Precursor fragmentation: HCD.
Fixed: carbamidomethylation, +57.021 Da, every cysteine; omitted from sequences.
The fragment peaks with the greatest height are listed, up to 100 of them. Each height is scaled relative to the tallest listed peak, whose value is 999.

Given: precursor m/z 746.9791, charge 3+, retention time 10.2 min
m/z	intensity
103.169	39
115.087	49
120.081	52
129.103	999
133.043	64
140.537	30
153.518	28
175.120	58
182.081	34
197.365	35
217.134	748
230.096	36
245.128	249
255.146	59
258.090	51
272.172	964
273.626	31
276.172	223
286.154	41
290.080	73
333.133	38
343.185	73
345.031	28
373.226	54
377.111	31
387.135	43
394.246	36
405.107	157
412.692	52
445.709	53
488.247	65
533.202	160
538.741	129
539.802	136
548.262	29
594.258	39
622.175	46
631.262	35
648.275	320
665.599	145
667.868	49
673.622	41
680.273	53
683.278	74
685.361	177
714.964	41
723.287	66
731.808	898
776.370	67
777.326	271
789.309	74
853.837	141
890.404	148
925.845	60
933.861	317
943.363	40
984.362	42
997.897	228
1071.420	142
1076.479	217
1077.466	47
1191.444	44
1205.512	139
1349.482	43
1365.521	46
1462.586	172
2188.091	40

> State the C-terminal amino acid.
Residue: arginine (R).

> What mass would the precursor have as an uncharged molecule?
2237.915 Da; that is (m/z − 1.00728) times 3.

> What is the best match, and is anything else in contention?
PFKCEDPCEGENKCSEPR [near certain]

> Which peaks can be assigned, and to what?
175.120 y1 | 272.172 y2 | 488.247 y4 | 648.275 y5 | 776.370 y6 | 890.404 y7 | 445.709 y7^2+ | 1076.479 y9 | 538.741 y9^2+ | 1205.512 y10 | 683.278 y11^2+ | 1462.586 y12 | 731.808 y12^2+ | 789.309 y13^2+ | 853.837 y14^2+ | 933.861 y15^2+ | 997.897 y16^2+ | 665.599 y16^3+ | 1071.420 y17^2+ | 245.128 b2 | 373.226 b3 | 777.326 b6 | 255.146 y2-NH3 | 631.262 y5-NH3 | 594.258 y10-H2O^2+ | 723.287 b12-H2O^2+ | 217.134 a2 | 230.096 PC-CO internal | 258.090 PC internal | 276.172 FK internal | 290.080 CE internal | 377.111 CSE internal | 405.107 CED internal | 533.202 KCED internal | 120.081 immonium F | 133.043 immonium C(cam)